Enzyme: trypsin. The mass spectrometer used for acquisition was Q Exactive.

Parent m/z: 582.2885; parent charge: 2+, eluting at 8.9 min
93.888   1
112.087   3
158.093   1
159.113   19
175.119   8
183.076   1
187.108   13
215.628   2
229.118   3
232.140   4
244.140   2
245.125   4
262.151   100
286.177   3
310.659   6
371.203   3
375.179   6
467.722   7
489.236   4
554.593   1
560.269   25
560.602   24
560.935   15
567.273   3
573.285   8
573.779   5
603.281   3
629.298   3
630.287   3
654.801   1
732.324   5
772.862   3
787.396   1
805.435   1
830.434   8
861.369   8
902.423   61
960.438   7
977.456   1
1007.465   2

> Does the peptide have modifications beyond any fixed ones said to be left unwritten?
Nope.

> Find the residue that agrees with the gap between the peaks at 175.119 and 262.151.
Between the peaks lies a gap of 87.032, matching serine (S), for which the residue mass is 87.032.

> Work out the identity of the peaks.
262.151 = y2 | 902.423 = b8 | 159.113 = a2 | 187.108 = b2 | 175.119 = y1 | 861.369 = y7-NH3 | 573.285 = parent-H2O++ | 960.438 = y8-NH3 | 310.659 = y5++ | 375.179 = y6++ | 732.324 = y6-NH3 | 489.236 = y8++ | 245.125 = y2-NH3 | 603.281 = y5-NH3 | 112.087 = R-NH3 immonium | 286.177 = b3 | 229.118 = internal VE | 244.140 = y2-H2O | 158.093 = y1-NH3 | 977.456 = y8 | 787.396 = b7

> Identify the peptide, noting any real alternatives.
SVVEESRDSR
Match confidence: 99%

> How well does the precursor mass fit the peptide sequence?
Theoretical m/z 582.2862; mass error +4.0 ppm.

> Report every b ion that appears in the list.
b2, b3, b7 and b8.

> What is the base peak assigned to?
The ion y2 gives the peak at m/z 262.151; it corresponds to the last 2 residues (SR), charge 1+.